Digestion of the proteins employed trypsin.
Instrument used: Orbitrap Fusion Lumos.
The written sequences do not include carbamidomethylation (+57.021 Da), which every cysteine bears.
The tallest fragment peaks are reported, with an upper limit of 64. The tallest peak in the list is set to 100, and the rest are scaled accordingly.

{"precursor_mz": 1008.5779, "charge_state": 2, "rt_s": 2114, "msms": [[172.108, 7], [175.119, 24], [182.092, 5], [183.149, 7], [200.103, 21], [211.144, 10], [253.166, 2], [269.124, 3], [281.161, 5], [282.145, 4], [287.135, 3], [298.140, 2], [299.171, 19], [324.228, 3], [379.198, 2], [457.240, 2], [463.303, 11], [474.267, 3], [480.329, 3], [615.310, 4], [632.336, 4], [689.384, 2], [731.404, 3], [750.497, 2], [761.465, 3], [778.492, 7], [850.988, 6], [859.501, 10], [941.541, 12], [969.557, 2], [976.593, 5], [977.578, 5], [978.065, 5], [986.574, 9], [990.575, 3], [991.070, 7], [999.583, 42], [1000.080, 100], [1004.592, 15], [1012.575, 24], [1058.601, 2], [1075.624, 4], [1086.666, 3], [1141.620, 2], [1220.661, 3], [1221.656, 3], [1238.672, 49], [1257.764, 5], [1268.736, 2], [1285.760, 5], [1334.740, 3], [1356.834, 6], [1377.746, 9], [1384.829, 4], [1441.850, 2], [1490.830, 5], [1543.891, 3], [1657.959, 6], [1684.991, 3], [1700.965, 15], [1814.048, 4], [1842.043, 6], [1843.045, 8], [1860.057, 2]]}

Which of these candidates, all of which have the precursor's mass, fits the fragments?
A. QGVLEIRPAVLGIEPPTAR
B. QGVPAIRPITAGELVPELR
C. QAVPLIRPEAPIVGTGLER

Candidate C.

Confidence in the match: 99%
Assignments: 172.108 a2 | 175.119 y1 | 182.092 b2-H2O | 183.149 int. PL-CO | 200.103 b2 | 211.144 int. PL | 281.161 b3-H2O | 282.145 b3-NH3 | 287.135 y2-NH3 | 298.140 int. PEA | 299.171 b3 | 324.228 int. PLI | 379.198 b4-NH3 | 457.240 y4-NH3 | 474.267 y4 | 480.329 int. PLIR | 615.310 y6-NH3 | 632.336 y6 | 689.384 y13-NH3^2 | 731.404 y7 | 750.497 a7 | 761.465 b7-NH3 | 778.492 b7 | 850.988 y16-NH3^2 | 859.501 y16^2 | 941.541 y9 | 976.593 a9 | 986.574 b9-H2O | 999.583 prec-H2O^2 | 1004.592 b9 | 1012.575 y10 | 1058.601 b10-NH3 | 1075.624 b10 | 1141.620 y11 | 1220.661 y12-H2O | 1221.656 y12-NH3 | 1238.672 y12 | 1257.764 a12 | 1268.736 b12-NH3 | 1285.760 b12 | 1356.834 a13 | 1377.746 y13-NH3 | 1384.829 b13 | 1441.850 b14 | 1490.830 y14-NH3 | 1700.965 y16-NH3 | 1814.048 a18 | 1842.043 b18 | 1843.045 b18 iso1